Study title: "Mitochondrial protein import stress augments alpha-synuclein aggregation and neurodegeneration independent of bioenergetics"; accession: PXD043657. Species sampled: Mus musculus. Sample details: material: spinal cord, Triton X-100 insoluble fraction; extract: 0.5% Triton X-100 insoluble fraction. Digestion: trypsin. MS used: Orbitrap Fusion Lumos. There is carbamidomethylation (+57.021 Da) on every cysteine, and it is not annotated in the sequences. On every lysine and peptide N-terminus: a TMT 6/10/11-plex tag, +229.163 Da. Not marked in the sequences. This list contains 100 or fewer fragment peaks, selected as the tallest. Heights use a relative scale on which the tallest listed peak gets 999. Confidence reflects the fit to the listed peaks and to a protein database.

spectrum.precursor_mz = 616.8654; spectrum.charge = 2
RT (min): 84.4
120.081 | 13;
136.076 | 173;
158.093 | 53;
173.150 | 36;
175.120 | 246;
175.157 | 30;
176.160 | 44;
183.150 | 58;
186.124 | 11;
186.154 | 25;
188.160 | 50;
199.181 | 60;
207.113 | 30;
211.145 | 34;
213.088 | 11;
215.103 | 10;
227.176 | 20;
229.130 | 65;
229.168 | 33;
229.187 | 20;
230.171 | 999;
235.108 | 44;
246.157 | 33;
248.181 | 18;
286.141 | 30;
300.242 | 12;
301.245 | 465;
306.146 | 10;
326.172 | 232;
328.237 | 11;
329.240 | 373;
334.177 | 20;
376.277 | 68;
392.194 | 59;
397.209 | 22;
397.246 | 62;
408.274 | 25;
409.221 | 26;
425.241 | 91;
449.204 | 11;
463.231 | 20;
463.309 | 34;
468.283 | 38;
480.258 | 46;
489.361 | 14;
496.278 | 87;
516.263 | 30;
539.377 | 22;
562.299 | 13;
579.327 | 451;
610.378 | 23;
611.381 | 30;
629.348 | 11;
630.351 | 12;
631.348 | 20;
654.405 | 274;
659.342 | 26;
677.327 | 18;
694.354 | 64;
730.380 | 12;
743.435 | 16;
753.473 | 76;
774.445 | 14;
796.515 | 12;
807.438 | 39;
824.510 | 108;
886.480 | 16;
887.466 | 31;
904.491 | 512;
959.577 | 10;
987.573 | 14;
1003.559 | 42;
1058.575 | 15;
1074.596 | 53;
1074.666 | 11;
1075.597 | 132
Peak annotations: Y immonium = 136.076, y1-17 = 158.093, y1 = 175.120, PL-28 internal = 183.150, AY-28 internal = 207.113, PL internal = 211.145, DV internal = 215.103, y2-17 = 229.130, cleaved tag = 230.171, AY internal = 235.108, y2 = 246.157, DVA internal = 286.141, a1 = 301.245, AYA internal = 306.146, PLD internal = 326.172, b1 = 329.240, VAY internal = 334.177, y3-17 = 392.194, y3 = 409.221, PLDV internal = 425.241, DVAY internal = 449.204, y4-17 = 463.231, y4 = 480.258, PLDVA internal = 496.278, b3 = 539.377, y5-17 = 562.299, y5 = 579.327, b4 = 654.405, PLDVAY internal = 659.342, y6-17 = 677.327, y6 = 694.354, b5 = 753.473, a6 = 796.515, y7 = 807.438, b6 = 824.510, y8-18 = 886.480, y8-17 = 887.466, y8 = 904.491, a7 = 959.577, b7 = 987.573
Leading candidate: VPLDVAYAR [99%]
Formula: C54[13C]4H94N13[15N]O15
Calculated mass: 1231.7128 Da
Matched intensity: 82%
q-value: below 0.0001
Protein: Plectin (Plec, Q9QXS1)
Location: 3296-3304
Organism: Mus musculus
Order not shown by the fragments: none